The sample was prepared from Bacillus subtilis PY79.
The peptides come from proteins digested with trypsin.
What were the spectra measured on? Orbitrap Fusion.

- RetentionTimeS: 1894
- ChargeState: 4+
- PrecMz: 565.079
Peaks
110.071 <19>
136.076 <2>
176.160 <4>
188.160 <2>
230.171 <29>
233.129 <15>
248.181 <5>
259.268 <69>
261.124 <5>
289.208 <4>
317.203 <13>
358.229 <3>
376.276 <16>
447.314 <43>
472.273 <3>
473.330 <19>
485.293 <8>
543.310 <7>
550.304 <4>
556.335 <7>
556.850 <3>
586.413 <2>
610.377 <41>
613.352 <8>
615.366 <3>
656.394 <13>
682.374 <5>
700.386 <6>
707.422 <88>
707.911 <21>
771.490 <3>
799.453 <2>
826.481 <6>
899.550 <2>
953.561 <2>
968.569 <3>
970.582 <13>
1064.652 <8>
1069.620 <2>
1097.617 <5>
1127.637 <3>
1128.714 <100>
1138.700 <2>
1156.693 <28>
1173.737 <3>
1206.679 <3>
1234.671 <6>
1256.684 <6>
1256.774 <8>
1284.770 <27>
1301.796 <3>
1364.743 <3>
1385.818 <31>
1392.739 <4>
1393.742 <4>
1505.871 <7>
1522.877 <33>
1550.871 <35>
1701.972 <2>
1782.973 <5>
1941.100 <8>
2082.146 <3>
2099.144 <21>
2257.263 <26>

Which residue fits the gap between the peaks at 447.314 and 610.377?
That is a gap of 163.063, so it matches tyrosine (Y) (residue mass 163.063).

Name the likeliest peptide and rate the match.
[TMT6plex]-SPAAGSVK[TMT6plex]QEHPYAK[TMT6plex] [0.99]

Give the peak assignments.
y1 at 376.276 | y2 at 447.314 | y3 at 610.377 | y11 at 1701.972 | y14 at 1941.100 | b1 at 317.203 | b3 at 485.293 | b4 at 556.335 | b5 at 613.352 | b6 at 700.386 | b7 at 799.453 | b9 at 1284.770 | b11 at 1550.871 | b6-H2O at 682.374 | b8-H2O at 1138.700 | a1 at 289.208 | a9 at 1256.774 | a11 at 1522.877 | int. PY-CO at 233.129 | int. PY at 261.124 | int. K[TMT6plex]QE at 615.366 | immonium H at 110.071 | immonium Y at 136.076 | tag ion at 230.171